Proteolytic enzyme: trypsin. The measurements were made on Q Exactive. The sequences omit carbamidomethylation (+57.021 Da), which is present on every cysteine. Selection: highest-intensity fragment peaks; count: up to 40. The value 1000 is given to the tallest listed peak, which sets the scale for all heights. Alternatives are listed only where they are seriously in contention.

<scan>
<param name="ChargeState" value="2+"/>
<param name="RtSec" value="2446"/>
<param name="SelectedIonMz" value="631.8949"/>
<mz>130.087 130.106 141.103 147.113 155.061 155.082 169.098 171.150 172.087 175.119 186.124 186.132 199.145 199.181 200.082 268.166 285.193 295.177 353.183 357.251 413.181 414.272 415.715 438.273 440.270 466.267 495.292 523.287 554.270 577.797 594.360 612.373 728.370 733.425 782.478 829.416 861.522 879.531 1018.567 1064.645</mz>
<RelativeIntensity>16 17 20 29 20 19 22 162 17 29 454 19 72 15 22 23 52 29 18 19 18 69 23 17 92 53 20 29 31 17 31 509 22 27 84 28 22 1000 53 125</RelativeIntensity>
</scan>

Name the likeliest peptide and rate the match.
VVGKPGIPTGPIK
Posterior probability: 99%

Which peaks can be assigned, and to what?
y(1)-NH3 = 130.087, y(1) = 147.113, int(PG) = 155.082, a(2) = 171.150, int(GK) = 186.124, b(2) = 199.145, int(PGI) = 268.166, int(VGK) = 285.193, int(PTGP) = 353.183, y(3) = 357.251, y(4) = 414.272, y(9)++ = 440.270, int(PGIPT) = 466.267, int(PGIPTG) = 523.287, y(6)-H2O = 594.360, y(6) = 612.373, y(8) = 782.478, y(9)-H2O = 861.522, y(9) = 879.531, y(11) = 1064.645